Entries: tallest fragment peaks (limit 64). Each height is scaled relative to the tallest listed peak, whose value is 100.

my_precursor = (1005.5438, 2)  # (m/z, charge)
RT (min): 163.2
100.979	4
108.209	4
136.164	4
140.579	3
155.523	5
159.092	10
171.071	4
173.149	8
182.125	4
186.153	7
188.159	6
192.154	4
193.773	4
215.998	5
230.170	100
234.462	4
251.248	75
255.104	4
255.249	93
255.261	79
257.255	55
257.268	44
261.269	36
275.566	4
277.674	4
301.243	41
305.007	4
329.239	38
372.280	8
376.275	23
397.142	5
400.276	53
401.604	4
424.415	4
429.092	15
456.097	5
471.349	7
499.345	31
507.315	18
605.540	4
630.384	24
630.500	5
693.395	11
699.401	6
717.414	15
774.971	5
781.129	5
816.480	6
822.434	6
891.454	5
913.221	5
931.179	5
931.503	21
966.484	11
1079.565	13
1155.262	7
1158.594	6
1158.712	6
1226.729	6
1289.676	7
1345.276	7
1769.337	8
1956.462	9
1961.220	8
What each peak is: 376.28 (y1), 507.32 (y2), 693.40 (y3), 822.43 (y4), 966.48 (y6), 1079.57 (y7), 329.24 (b1), 400.28 (b2), 499.35 (b3), 630.38 (b4), 717.41 (b5), 816.48 (b6), 931.50 (b7), 891.45 (y5-H2O), 699.40 (b5-H2O), 301.24 (a1), 372.28 (a2), 471.35 (a3), 159.09 (W immonium), 230.17 (whole tag)
First choice: [TMT6plex]-VAVMSVDLGSEWMK[TMT6plex]
Est. probability: 99%
Modified residues: a TMT 6/10/11-plex tag on the N-terminus and a TMT 6/10/11-plex tag on K14
Molecular formula: C84[13C]8H150N18[15N]2O25S2
Calculated monoisotopic mass: 2009.0732 Da
Explained intensity: 43%
Cleavages seen: 12 of 13
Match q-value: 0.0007
Organism: Cyprinodon variegatus
Stretches of unproven order: G9-S10

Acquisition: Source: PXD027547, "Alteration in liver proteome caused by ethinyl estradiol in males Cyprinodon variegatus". The sample derives from Cyprinodon variegatus. Conditions of this sample: run type: fraction series; material: liver; sex: male; TMT mix: 5 ethinyl estradiol 100 ng/L pools and 5 solvent control (DMSO) pools; time: 7 days exposure. Protease for the digest: trypsin. Spectra were acquired on LTQ Orbitrap Elite.